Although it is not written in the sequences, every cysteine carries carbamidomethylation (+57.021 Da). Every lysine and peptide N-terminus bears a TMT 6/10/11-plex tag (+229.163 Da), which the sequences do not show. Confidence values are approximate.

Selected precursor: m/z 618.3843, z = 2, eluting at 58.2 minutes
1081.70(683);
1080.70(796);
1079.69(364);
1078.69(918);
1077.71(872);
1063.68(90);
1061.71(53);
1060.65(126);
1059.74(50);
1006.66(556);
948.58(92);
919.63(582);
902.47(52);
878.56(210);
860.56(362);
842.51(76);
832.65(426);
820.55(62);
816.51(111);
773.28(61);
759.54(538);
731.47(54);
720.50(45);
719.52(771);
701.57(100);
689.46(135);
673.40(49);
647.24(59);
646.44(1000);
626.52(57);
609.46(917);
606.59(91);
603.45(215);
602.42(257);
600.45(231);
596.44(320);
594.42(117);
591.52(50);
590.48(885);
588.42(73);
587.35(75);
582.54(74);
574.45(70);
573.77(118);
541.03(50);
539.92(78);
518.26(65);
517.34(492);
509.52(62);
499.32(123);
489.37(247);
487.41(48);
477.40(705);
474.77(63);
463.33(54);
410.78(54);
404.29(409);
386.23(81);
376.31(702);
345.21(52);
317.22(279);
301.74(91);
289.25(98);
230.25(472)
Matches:
1. SSIELTK, very high, 99%
Molecular formula: C49[13C]8H100N10[15N]2O17 | Monoisotopic mass: 1234.7538 Da | Protein match: Engulfment and cell motility protein 1 (ELMO1, Q92556) | Neutral mass: 1234.754 Da | Stretches of unproven order: none
Annotated peaks: b4 = 646.44, p-H2O^2 = 609.46, y3 = 590.48, y4 = 719.52, y2 = 477.40, y1 or a2 = 376.31, y6 = 919.63, b5 = 759.54, b3 = 517.34, y5 = 832.65, b2 = 404.29, b6 = 860.56, b1 = 317.22, a3 = 489.37, b3-H2O = 499.32, y4-H2O = 701.57, a1 = 289.25, b2-H2O = 386.23, b6-H2O = 842.51, b3 isotope = 518.26, b4 isotope = 647.24, a5 = 731.47, y3 isotope = 591.52, y4 isotope = 720.50

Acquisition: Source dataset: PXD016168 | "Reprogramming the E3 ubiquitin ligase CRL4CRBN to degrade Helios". The sample was obtained from Homo sapiens. Sample conditions: run type: fraction series; strain: Jurkat; material: cells; health: T-cell acute lymphoblastic leukemia cell line; time: 4 hours; tmt channels: vehicle (DMSO) x3, ALV1 1 µM, ALV2 1 µM; fraction: 24. The proteins had been digested by trypsin. MS2 spectra: CID, acquired on Orbitrap Fusion Lumos. Fragment m/z values are accurate only to about 0.5.